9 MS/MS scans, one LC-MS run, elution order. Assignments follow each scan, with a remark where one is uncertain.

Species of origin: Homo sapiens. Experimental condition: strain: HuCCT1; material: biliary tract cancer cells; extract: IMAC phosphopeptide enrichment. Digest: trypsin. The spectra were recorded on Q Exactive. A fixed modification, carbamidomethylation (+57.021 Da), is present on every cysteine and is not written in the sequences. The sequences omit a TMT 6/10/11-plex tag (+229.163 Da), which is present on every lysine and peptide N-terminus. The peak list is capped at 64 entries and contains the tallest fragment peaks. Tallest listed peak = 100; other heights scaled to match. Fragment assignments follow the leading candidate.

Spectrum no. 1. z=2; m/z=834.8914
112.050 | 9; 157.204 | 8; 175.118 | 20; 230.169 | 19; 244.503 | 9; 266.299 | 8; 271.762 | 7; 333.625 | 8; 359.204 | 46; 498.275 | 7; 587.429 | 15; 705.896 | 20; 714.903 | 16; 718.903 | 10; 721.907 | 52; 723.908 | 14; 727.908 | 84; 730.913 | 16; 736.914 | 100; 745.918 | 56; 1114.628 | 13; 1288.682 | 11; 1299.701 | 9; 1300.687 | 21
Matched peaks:
- 175.118: y1 +R
- 359.204: y3 +PS
- 587.429: b1 +K
- 230.169: tag ion
ID: KGGS[Phospho]TSSS[Phospho]PSR
Assignment confidence: unlikely
Competing matches: KGGSTS[Phospho]SS[Phospho]PSR [unlikely]; KGGSTSS[Phospho]S[Phospho]PSR [unlikely]; KGGST[Phospho]SSS[Phospho]PSR [unlikely]
Positional isomers that this scan does not fully resolve.
Measured neutral mass: 1667.768 Da

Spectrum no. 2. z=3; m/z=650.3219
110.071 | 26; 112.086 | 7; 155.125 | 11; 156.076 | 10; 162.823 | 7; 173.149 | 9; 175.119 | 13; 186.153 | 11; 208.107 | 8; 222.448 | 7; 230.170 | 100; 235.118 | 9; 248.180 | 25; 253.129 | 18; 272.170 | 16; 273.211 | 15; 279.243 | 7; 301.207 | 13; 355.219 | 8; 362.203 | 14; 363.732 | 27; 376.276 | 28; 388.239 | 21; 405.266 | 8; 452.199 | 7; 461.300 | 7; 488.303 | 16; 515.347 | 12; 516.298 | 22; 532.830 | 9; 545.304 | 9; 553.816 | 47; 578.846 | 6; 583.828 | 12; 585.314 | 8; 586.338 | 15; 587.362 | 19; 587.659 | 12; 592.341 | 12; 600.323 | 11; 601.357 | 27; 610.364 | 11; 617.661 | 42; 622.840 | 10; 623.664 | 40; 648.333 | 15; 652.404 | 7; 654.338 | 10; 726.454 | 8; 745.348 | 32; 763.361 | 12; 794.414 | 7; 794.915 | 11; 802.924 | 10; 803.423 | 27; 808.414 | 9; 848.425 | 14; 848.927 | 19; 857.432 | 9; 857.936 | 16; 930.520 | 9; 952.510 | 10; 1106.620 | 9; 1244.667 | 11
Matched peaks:
- 376.276: y1 +K
- 726.454: y4 +GHR
- 363.732: y4^2+
- 1106.620: y8
- 553.816: y8^2+
- 301.207: b1 +A
- 388.239: b2 +S
- 516.298: b3 +Q
- 515.347: y2-17
- 652.404: y3-17
- 355.219: y4-17^2+
- 545.304: y8-17^2+
- 745.348: b5-98
- 273.211: a1
- 488.303: a3
- 617.661: parent-98^3+
- 110.071: immonium H
- 112.086: immonium R-17
- 230.170: tag ion
ID: ASQCS[Phospho]PGPEGHRK
Assignment confidence: confident
Competing matches: none
Measured neutral mass: 1947.944 Da

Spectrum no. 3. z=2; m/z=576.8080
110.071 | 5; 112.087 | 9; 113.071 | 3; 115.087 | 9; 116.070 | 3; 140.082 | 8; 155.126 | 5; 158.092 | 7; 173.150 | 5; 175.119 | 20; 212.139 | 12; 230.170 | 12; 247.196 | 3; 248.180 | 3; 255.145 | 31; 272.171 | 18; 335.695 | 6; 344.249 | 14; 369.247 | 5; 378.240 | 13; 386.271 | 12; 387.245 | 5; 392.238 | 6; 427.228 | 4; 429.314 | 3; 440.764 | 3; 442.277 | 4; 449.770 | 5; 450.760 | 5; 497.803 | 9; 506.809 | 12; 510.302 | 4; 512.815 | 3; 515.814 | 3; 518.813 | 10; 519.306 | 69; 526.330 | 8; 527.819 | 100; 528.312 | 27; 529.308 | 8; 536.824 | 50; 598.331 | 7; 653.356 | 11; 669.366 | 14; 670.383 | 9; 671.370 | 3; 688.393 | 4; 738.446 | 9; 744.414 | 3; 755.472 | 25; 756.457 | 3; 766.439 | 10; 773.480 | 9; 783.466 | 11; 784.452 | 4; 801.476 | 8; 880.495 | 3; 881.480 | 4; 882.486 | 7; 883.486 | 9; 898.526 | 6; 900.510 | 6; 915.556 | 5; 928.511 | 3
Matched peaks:
- 175.119: y1 +R
- 272.171: y2 +P
- 442.277: y4 +GL
- 529.308: y5 +S
- 386.271: b1 +R
- 158.092: y1-17
- 255.145: y2-17
- 598.331: y6-98
- 669.366: y7-98
- 526.330: b3-98
- 670.383: b5-98
- 335.695: b5-98^2+
- 783.466: b6-98
- 392.238: b6-98^2+
- 440.764: b7-98^2+
- 429.314: a2
- 527.819: parent-98^2+
- 112.087: immonium R-17
- 230.170: tag ion
ID: RAS[Phospho]SGLPR
Assignment confidence: probable
Competing matches: none
Measured neutral mass: 1151.601 Da

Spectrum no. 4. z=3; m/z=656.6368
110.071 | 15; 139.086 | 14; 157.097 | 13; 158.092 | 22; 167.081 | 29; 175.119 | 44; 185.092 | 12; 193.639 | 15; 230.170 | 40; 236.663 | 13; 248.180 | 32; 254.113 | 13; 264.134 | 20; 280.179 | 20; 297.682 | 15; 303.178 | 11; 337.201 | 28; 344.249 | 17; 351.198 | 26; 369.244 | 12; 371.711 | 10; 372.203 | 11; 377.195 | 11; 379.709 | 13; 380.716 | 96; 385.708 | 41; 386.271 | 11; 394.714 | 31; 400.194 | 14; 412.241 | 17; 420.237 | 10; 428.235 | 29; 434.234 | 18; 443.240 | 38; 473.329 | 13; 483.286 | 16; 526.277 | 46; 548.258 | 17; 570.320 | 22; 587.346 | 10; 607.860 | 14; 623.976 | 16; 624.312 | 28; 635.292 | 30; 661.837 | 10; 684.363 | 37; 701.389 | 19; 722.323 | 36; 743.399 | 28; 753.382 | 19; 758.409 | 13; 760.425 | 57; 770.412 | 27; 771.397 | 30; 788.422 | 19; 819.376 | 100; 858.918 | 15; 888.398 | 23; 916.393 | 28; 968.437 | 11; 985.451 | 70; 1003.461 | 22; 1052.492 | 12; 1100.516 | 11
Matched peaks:
- 175.119: y1 +R
- 303.178: y2 +Q
- 548.258: y4 +MN
- 635.292: y5 +S
- 722.323: y6 +S
- 819.376: y7 +P
- 386.271: b1 +R
- 193.639: b1^2+
- 587.346: b3 +NS
- 701.389: b4 +N
- 351.198: b4^2+
- 788.422: b5 +S
- 394.714: b5^2+
- 443.240: b6^2+ +P
- 158.092: y1-17
- 400.194: y3-17
- 888.398: y8-98
- 985.451: y9-98
- 483.286: b2-17
- 570.320: b3-17
- 684.363: b4-17
- 770.412: b5-18
- 771.397: b5-17
- 385.708: b5-18^2+
- 434.234: b6-18^2+
- 526.277: b8-98^2+
- 661.837: b11-98^2+
- 760.425: a5
- 623.976: parent-98^3+
- 157.097: internal SP-28
- 167.081: internal SP-18
- 185.092: internal SP
- 230.170: tag ion
- 624.312: parent-98^3+ isotope
ID: RNSNSPPS[Phospho]PSSMNQR
Assignment confidence: likely
Competing matches: RNSNS[Phospho]PPSPSSMNQR [unlikely]
Positional isomers that this scan does not fully resolve.
Measured neutral mass: 1966.889 Da

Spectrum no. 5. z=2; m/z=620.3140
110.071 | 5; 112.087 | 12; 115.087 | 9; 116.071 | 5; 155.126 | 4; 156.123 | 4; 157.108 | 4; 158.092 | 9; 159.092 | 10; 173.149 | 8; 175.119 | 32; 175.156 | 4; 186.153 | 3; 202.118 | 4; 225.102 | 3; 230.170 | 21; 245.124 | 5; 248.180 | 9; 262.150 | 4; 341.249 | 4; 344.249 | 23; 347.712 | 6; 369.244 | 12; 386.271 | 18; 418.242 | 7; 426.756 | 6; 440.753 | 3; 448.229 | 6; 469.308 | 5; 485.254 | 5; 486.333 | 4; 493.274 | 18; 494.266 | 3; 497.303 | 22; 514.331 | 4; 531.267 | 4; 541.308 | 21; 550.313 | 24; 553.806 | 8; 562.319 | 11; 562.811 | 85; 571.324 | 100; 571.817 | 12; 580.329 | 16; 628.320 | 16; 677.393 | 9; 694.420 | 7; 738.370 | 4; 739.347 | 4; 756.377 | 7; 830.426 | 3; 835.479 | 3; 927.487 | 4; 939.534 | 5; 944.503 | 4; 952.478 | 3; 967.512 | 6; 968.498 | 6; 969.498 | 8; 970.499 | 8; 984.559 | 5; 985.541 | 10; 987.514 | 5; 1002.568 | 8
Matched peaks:
- 175.119: y1 +R
- 262.150: y2 +S
- 448.229: y3 +W
- 386.271: b1 +R
- 514.331: b2 +Q
- 157.108: y1-18
- 158.092: y1-17
- 245.124: y2-17
- 531.267: y4-98
- 628.320: y5-98
- 756.377: y6-98
- 497.303: b2-17
- 694.420: b4-98
- 347.712: b4-98^2+
- 440.753: b5-98^2+
- 486.333: a2
- 571.324: parent-98^2+
- 112.087: immonium R-17
- 159.092: immonium W
- 230.170: tag ion
ID: RQPT[Phospho]WSR
Assignment confidence: confident
Competing matches: none
Measured neutral mass: 1238.613 Da

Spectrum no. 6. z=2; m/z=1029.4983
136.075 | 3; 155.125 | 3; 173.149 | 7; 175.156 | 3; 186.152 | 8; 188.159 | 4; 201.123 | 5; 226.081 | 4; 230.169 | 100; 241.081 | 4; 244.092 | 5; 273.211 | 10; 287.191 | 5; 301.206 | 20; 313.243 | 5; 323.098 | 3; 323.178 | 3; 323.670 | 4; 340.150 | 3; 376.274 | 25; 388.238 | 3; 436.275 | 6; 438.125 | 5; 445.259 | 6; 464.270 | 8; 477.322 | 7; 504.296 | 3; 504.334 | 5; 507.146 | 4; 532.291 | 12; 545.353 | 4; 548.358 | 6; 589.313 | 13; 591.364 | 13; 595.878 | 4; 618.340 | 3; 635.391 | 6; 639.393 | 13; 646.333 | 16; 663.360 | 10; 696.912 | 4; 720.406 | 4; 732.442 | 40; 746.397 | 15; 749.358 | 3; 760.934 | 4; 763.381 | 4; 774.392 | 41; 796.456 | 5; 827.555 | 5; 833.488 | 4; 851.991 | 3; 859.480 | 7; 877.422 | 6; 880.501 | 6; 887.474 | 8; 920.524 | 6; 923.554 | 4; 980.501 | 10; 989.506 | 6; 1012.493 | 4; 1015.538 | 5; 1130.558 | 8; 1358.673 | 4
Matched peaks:
- 376.274: y1 +K
- 504.334: y2 +Q
- 591.364: y3 +S
- 720.406: y4 +E
- 833.488: y5 +L
- 920.524: y6 +S
- 301.206: b1 +A
- 464.270: b2 +Y
- 763.381: b5-98
- 877.422: b6-98
- 273.211: a1
- 436.275: a2
- 980.501: parent-98^2+
- 136.075: immonium Y
- 230.169: tag ion
ID: AYST[Phospho]ENYSLESQK
Assignment confidence: possible
Competing matches: AYS[Phospho]TENYSLESQK [possible]
Positional isomers that this scan does not fully resolve.
Measured neutral mass: 2056.982 Da

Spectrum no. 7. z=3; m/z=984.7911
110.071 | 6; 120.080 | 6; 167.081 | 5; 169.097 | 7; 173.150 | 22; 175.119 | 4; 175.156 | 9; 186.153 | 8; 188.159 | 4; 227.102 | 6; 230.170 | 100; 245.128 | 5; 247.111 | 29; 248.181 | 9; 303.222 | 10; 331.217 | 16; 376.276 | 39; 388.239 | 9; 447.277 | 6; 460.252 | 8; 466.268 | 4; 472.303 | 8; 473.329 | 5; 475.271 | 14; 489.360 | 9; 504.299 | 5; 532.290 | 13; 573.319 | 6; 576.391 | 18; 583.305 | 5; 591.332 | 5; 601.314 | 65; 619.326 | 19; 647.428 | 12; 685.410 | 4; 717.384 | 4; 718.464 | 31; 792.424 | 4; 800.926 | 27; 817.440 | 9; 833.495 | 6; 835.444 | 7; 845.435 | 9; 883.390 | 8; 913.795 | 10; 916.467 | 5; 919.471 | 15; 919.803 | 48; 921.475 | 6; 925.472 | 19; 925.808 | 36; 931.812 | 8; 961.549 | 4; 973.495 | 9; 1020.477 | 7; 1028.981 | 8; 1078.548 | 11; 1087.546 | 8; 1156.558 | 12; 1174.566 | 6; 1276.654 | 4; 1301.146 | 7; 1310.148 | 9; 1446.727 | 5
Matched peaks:
- 376.276: y1 +K
- 489.360: y2 +L
- 576.391: y3 +S
- 647.428: y4 +A
- 718.464: y5 +A
- 833.495: y6 +D
- 961.549: y7 +Q
- 1276.654: y10 +EGE
- 800.926: y13^2+ +PAR
- 331.217: b1 +T
- 388.239: b2 +G
- 475.271: b3 +S
- 532.290: b4 +G
- 835.444: y14-98^2+
- 1078.548: y19-98^2+
- 601.314: b5-98
- 845.435: b7-98
- 916.467: b8-98
- 973.495: b9-98
- 1087.546: b10-98
- 303.222: a1
- 447.277: a3
- 504.299: a4
- 169.097: internal PA
- 245.128: internal PF
- 120.080: immonium F
- 230.170: tag ion
ID: TGSGS[Phospho]PFAGNS[Phospho]PAREGEQDAASLK
Assignment confidence: confident
Competing matches: none
Measured neutral mass: 2951.351 Da

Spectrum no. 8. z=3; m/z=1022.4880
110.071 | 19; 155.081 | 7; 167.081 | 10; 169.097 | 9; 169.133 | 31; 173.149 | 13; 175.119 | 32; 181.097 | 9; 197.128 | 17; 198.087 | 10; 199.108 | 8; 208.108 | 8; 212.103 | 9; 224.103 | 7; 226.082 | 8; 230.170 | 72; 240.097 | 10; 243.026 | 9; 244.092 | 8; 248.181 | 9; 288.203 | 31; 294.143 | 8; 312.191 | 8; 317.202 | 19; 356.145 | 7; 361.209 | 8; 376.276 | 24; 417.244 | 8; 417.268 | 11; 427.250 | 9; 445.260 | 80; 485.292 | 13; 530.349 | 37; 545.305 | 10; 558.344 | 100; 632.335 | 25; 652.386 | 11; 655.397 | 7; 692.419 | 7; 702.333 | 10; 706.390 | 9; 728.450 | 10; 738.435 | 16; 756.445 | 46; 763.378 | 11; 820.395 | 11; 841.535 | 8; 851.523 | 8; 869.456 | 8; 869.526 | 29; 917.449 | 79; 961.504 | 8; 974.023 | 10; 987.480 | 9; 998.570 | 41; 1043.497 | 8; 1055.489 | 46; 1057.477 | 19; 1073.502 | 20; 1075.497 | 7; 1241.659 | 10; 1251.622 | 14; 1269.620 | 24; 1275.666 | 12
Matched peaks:
- 175.119: y1 +R
- 288.203: y2 +L
- 417.244: y3 +E
- 545.305: y4 +Q
- 632.335: y5 +S
- 763.378: y6 +M
- 820.395: y7 +G
- 917.449: y8 +P
- 317.202: b1 +S
- 445.260: b2 +Q
- 558.344: b3 +L
- 655.397: b4 +P
- 756.445: b5 +T
- 869.526: b6 +L
- 998.570: b7 +E
- 1241.659: b9 +QD
- 1073.502: y10-98
- 1269.620: y12-98
- 427.250: b2-18
- 738.435: b5-18
- 851.523: b6-18
- 417.268: a2
- 530.349: a3
- 728.450: a5
- 841.535: a6
- 155.081: internal PG
- 169.133: internal PV-28
- 181.097: internal PT-18
- 197.128: internal PV
- 199.108: internal PT
- 212.103: internal NP
- 244.092: internal QD
- 312.191: internal LPT
- 230.170: tag ion
ID: SQLPTLEQDGGTQNPVSS[Phospho]PGMSQELR
Assignment confidence: likely
Competing matches: SQLPTLEQDGGTQNPVS[Phospho]SPGMSQELR [unlikely]
Positional isomers that this scan does not fully resolve.
Measured neutral mass: 3064.442 Da

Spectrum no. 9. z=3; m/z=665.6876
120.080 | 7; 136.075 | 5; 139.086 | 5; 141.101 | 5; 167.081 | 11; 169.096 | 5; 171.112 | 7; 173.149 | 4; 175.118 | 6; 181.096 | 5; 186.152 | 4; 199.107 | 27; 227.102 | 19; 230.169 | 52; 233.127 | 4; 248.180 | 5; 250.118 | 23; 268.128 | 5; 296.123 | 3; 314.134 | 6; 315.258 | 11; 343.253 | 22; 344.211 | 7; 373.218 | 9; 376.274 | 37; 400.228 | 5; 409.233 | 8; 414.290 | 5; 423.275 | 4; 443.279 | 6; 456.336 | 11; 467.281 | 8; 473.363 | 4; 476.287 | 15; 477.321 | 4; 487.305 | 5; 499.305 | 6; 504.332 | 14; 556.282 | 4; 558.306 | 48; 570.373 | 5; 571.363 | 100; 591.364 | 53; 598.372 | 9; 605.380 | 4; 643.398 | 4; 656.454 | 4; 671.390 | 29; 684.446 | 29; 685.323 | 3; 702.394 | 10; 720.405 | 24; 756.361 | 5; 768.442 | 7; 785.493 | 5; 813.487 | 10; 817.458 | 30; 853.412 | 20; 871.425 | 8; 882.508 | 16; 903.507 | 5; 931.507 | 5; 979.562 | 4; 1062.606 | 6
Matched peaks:
- 376.274: y1 +K
- 504.332: y2 +Q
- 591.364: y3 +S
- 720.405: y4 +E
- 817.458: y5 +P
- 409.233: y5^2+
- 343.253: b1 +L
- 456.336: b2 +I
- 571.363: b3 +D
- 684.446: b4 +L
- 813.487: b5 +E
- 487.305: y2-17
- 702.394: y4-18
- 400.228: y5-18^2+
- 882.508: b6-98
- 979.562: b7-98
- 315.258: a1
- 656.454: a4
- 785.493: a5
- 171.112: internal PT-28
- 181.096: internal PT-18
- 199.107: internal PT
- 227.102: internal PE
- 296.123: internal PES-18
- 314.134: internal PES
- 230.169: tag ion
ID: LIDLES[Phospho]PTPESQK
Assignment confidence: probable
Competing matches: LIDLESPT[Phospho]PESQK [unlikely]
Positional isomers that this scan does not fully resolve.
Measured neutral mass: 1994.041 Da